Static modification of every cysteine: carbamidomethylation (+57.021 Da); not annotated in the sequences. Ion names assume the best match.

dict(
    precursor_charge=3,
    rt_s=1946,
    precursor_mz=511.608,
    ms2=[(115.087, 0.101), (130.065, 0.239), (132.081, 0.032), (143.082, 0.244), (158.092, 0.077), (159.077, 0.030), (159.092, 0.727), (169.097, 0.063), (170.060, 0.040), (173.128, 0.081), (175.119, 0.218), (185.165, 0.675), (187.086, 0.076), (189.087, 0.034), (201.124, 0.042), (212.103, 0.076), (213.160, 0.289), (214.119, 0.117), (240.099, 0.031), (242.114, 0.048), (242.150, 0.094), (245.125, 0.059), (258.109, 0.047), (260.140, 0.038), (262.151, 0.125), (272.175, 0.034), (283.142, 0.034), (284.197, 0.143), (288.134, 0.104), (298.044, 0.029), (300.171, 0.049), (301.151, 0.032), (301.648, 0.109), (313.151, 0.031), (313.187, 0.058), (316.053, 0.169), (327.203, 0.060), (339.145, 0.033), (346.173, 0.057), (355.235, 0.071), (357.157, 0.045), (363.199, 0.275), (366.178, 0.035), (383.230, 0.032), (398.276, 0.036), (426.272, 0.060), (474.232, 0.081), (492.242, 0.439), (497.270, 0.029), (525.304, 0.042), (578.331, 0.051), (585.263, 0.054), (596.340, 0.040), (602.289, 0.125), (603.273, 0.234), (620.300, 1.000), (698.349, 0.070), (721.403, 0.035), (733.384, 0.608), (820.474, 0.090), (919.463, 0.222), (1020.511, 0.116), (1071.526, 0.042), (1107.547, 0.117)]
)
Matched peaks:
175.119 y(1)+
262.151 y(2)+
363.199 y(3)+
492.242 y(4)+
620.300 y(5)+
733.384 y(6)+
919.463 y(7)+
1020.511 y(8)+
1107.547 y(9)+
213.160 b(2)+
284.197 b(3)+
355.235 b(4)+
426.272 b(5)+
158.092 y(1)-NH3+
245.125 y(2)-NH3+
346.173 y(3)-NH3+
474.232 y(4)-H2O+
602.289 y(5)-H2O+
603.273 y(5)-NH3+
301.648 y(5)-H2O++
596.340 b(7)-H2O+
185.165 a(2)+
398.276 a(5)+
115.087 int(AA-CO)
143.082 int(AA)
159.077 int(AS)
189.087 int(ST)
214.119 int(AAA)
240.099 int(QE-H2O)
242.150 int(LQ)
258.109 int(QE)
260.140 int(TW-CO)
272.175 int(WL-CO)
288.134 int(TW)
300.171 int(WL)
301.151 int(AAAS)
313.187 int(VAAA)
159.092 imm. W
Interpretation: LVAAASTWLQETSR, confident, 99%
Chemical formula: C67H109N19O22
Bond coverage: 12 of 13
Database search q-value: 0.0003
Precursor neutral mass: 1531.802 Da
Residues whose order the peaks leave open: L1-V2

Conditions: Protease for the digest: trypsin. Instrument for these spectra: Q Exactive.